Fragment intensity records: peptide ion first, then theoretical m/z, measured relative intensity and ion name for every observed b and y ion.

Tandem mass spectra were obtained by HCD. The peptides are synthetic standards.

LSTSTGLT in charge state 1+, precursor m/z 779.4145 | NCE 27
120.0655; I=22 y1 / 201.1234; I=126 b2 / 233.1496; I=96 y2
290.1711; I=94 y3 / 302.1711; I=115 b3 / 389.2031; I=176 b4
391.2187; I=391 y4 / 478.2508; I=306 y5 / 490.2508; I=233 b5
547.2722; I=570 b6 / 579.2985; I=300 y6 / 660.3563; I=999 b7
666.3304; I=162 y7

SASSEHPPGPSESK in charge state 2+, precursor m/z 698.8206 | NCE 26
147.1128; I=41 y1 / 159.0764; I=31 b2 / 234.1448; I=174 y2
246.1084; I=15 b3 / 363.1874; I=15 y3 / 462.1831; I=37 b5
468.2327; I=50 y9 2+ / 532.7540; I=15 y10 2+ / 547.2722; I=31 y5
576.2700; I=59 y11 2+ / 599.2420; I=600 b6 / 604.2937; I=31 y6
619.7860; I=216 y12 2+ / 625.7678; I=8 b13 2+ / 655.3046; I=39 y13 2+
696.2947; I=70 b7 / 701.3464; I=107 y7 / 793.3475; I=5 b8
798.3992; I=999 y8 / 850.3690; I=33 b9 / 935.4581; I=129 y9
1034.4537; I=8 b11 / 1064.5007; I=18 y10 / 1151.5327; I=21 y11
1163.4963; I=161 b12 / 1238.5648; I=27 y12 / 1250.5284; I=48 b13

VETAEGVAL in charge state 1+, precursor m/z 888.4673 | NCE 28
132.1019; I=13 y1 / 203.1390; I=130 y2 / 229.1183; I=293 b2
302.2074; I=27 y3 / 330.1660; I=307 b3 / 359.2289; I=23 y4
401.2031; I=281 b4 / 488.2715; I=131 y5 / 530.2457; I=312 b5
587.2672; I=999 b6 / 660.3563; I=63 y7 / 686.3356; I=649 b7
757.3727; I=229 b8

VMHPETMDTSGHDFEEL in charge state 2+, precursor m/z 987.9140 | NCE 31
132.1019; I=16 y1 / 231.1162; I=14 b2 / 261.1445; I=14 y2
368.1751; I=999 b3 / 390.1871; I=13 y3 / 465.2278; I=10 b4
594.2704; I=28 b5 / 662.2764; I=37 b12 2+ / 695.3181; I=15 b6
719.7899; I=253 b13 2+ / 789.3414; I=76 y6 / 793.3242; I=91 b14 2+
804.3301; I=21 y14 2+ / 826.3586; I=20 b7 / 846.3629; I=39 y7
857.8455; I=112 b15 2+ / 872.8596; I=61 y15 2+ / 922.3667; I=80 b16 2+
933.3948; I=30 y8 / 938.3798; I=32 y16 2+ / 941.3856; I=49 b8
1034.4425; I=47 y9 / 1129.4652; I=16 b10 / 1149.4695; I=38 y10
1186.4867; I=49 b11 / 1280.5100; I=26 y11 / 1323.5457; I=18 b12
1381.5576; I=36 y12 / 1438.5726; I=28 b13 / 1510.6002; I=37 y13
1607.6530; I=275 y14